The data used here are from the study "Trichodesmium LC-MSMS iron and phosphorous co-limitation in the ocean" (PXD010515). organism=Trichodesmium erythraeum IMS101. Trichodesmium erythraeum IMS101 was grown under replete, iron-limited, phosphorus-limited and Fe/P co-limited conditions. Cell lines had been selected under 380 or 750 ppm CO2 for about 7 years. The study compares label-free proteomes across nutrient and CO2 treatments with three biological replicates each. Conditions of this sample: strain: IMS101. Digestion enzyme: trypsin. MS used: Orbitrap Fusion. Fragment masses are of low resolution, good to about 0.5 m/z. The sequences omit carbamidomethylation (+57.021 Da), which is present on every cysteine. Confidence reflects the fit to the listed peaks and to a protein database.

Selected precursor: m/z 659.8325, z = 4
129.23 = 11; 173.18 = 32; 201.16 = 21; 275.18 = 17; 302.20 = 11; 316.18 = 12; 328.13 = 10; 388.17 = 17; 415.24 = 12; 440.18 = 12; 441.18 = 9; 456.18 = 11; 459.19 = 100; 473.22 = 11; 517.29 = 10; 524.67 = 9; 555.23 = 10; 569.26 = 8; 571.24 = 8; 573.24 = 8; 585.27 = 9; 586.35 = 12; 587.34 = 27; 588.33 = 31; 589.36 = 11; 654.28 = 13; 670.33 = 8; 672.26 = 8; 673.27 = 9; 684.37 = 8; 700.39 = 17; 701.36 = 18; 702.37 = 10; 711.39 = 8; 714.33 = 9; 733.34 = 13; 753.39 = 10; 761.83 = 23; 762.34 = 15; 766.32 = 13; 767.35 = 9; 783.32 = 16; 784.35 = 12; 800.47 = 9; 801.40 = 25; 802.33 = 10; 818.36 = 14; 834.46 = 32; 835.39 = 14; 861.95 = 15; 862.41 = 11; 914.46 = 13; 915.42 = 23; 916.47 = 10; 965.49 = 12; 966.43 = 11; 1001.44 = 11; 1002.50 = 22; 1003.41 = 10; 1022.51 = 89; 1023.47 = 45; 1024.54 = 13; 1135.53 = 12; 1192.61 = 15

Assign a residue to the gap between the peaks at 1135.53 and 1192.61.
gap=57.08; residue=glycine (G); residue mass=57.02

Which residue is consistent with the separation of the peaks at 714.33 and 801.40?
Gap of 87.07 observed, consistent with residue mass 87.03 for serine (S).

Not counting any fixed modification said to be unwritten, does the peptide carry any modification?
Modifications to report: none.

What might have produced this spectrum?
IDKDNQSISITDNGIGMTTDEIKK
Est. probability: 99%

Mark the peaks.
y(2) 275.18; y(3) 388.17; y(4) 517.29; y(6) 733.34; y(7) 834.46; y(8) 965.49; y(9) 1022.51; y(10) 1135.53; y(11) 1192.61; y(12)²⁺ 654.28; y(13)²⁺ 711.39; y(14)²⁺ 761.83; y(15)²⁺ 818.36; y(16)²⁺ 861.95; y(19)³⁺ 684.37; b(5) 586.35; b(6) 714.33; b(7) 801.40; b(8) 914.46; b(9) 1001.44; b(5)-NH3 569.26; b(7)-H2O 783.32; a(2) 201.16; b(7) 13C 802.33; y(7) 13C 835.39; y(9) 13C 1023.47

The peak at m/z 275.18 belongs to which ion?
The signal at m/z 275.18 is annotated y(2): the last 2 residues (KK), charge 1+.

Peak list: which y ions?
y2, y3, y4, y6, y7, y8, y9, y10, y11, y12, y13, y14, y15, y16 and y19.